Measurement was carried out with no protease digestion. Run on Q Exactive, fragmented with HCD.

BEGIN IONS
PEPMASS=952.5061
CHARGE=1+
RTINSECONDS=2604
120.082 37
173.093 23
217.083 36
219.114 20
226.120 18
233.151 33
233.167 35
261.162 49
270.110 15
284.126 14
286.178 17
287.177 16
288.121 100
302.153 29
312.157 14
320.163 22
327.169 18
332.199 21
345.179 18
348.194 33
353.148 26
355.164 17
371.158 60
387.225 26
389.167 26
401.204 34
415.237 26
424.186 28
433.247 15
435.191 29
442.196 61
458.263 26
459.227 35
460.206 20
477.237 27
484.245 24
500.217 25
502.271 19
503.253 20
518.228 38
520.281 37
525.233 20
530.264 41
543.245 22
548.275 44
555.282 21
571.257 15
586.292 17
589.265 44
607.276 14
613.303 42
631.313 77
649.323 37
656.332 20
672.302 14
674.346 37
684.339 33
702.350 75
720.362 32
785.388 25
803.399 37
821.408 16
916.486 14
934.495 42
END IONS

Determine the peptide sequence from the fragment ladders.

The 1+ precursor ion, m/z 952.5061, has neutral mass 951.499 Da.

b series from the N-terminal end, starting value H+ (1.007):
b2 261.162: +260.155 = a gap that may be F + L/I (this step gives no order)
b3 348.194: +87.032 = S
b4 477.237: +129.043 = E
b5 548.275: +71.038 = A
b6 649.323: +101.048 = T
b7 720.362: +71.039 = A
b8 821.408: +101.046 = T
From the last b ion to the whole peptide (MH+ - H2O): 113.09 = L/I

These singly charged ions give only part of the sequence: [260.155 Da]SEATATL. Leu and Ile weigh the same, so both are written L.

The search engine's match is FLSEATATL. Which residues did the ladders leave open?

260.155 Da is FL, whose residues add up to 260.152.
Its calculated mass is 951.491 Da, and the precursor gives 951.499.

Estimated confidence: almost certain, 99%
Assigned peaks: 288.121 (internal SEA), 631.313 (b6-H2O), 702.350 (b7-H2O), 261.162 (b2), 548.275 (b5), 934.495 (prec-H2O), 530.264 (b5-H2O), 803.399 (b8-H2O), 674.346 (y7-H2O), 520.281 (a5), 120.082 (imm. F), 649.323 (b6), 233.167 (a2), 459.227 (b4-H2O), 401.204 (internal LSEA), 233.151 (y2), 348.194 (b3), 720.362 (b7), 477.237 (b4), 387.225 (y4-H2O), 458.263 (y5-H2O), 389.167 (internal SEAT), 345.179 (internal ATAT), 286.178 (y3-H2O), 821.408 (b8), 270.110 (internal SEA-H2O)